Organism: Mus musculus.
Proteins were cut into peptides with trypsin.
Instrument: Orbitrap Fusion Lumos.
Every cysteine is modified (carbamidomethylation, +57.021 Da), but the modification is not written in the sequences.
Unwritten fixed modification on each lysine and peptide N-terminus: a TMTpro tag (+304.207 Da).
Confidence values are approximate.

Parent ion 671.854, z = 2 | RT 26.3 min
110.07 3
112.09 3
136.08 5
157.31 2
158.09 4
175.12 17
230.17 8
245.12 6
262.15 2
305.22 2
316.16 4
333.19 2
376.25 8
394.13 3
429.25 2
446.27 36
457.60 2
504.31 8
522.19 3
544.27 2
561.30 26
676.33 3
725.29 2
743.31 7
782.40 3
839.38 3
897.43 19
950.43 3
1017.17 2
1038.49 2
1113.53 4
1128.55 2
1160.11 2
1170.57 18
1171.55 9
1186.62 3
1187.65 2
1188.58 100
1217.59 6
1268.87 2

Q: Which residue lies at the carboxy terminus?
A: Arginine (R).

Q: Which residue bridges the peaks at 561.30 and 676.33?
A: It works out to 115.03, which fits aspartate (D) (residue mass 115.03).

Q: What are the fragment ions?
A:
175.12,y1
262.15,y2
333.19,y3
446.27,y4
561.30,y5
676.33,y6
839.38,y7
376.25,b1
504.31,b2
782.40,b4
897.43,b5
158.09,y1-NH3
245.12,y2-NH3
316.16,y3-NH3
429.25,y4-NH3
544.27,y5-NH3
950.43,y8-NH3
394.13,internal YDD
522.19,internal QYDD
112.09,imm R-NH3
136.08,imm Y
305.22,whole tag

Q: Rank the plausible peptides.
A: AQYDDIASR (high)

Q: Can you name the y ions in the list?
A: y1, y2, y3, y4, y5, y6 and y7.

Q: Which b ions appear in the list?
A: b1, b2, b4 and b5.